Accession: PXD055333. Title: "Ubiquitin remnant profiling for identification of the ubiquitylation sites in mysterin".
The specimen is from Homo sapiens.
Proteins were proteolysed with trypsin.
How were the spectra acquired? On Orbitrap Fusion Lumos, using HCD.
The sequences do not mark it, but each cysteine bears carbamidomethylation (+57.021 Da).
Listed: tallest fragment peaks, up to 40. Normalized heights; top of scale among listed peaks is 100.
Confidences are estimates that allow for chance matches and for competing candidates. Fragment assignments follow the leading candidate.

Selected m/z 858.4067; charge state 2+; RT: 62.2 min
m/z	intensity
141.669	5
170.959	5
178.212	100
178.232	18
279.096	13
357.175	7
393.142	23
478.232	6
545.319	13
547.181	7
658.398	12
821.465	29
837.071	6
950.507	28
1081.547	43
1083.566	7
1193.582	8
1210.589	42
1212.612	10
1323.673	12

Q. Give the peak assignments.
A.
b2 279.096
int(NLE) 357.175
b3 393.142
y3 545.319
y4 658.398
y5 821.465
y6 950.507
y7 1081.547
y8 1210.589
y9 1323.673

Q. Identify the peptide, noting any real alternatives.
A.
- YDNLEMEYLQK[GG]R: 99%